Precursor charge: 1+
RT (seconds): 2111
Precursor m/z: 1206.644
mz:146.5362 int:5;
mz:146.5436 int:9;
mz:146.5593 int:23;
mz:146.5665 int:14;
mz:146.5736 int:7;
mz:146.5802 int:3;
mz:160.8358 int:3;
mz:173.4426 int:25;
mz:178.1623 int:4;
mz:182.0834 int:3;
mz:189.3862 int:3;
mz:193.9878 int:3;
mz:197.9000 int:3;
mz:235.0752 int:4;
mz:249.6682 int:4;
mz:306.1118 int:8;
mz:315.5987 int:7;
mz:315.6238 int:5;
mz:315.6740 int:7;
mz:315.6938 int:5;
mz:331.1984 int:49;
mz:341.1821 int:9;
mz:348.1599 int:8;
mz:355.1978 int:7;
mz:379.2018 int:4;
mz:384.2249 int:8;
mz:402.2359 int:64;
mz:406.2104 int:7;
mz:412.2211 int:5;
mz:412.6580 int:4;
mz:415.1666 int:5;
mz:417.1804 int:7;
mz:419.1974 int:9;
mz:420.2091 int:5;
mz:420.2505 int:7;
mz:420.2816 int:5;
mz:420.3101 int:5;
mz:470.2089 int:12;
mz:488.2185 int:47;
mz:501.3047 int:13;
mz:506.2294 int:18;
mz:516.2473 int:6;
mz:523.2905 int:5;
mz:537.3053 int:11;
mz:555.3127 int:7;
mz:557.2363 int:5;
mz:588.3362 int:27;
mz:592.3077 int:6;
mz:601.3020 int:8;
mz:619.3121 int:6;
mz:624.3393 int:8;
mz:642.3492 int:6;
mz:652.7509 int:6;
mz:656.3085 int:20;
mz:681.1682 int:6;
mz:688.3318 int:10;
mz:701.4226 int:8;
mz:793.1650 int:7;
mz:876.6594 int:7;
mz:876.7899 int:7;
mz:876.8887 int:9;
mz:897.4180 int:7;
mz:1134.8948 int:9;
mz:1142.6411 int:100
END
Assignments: y3 = 331.1984, y4 = 402.2359, y5 = 501.3047, y6 = 588.3362, y7 = 701.4226, b3 = 348.1599, b5 = 506.2294, b6 = 619.3121, y4-H2O = 384.2249, b6-CH4SO = 555.3127, b6-H2O = 601.3020, b7-CH4SO = 642.3492, b7-H2O = 688.3318, precursor-CH4SO = 1142.6411, int M(ox)SA = 306.1118, int SVAP = 355.1978, int M(ox)SAL = 419.1974
Peptide: TVM(ox)SALSVAPSK
Confidence: almost certain, 99%
PTMs: oxidation on M3; Monoisotopic mass: 1205.6326 Da; Matched intensity: 48%; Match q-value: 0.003; Source protein: MICOS complex subunit MIC13 (MICOS13, Q5XKP0); Neutral mass: 1205.637 Da

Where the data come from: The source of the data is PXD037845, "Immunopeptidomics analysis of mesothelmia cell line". Species of origin: Homo sapiens. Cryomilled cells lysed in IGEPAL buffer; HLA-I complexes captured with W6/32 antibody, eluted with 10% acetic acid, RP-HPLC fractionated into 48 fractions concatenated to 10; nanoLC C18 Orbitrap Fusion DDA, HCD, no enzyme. There was no protease digestion in this experiment. Acquired on Orbitrap Fusion.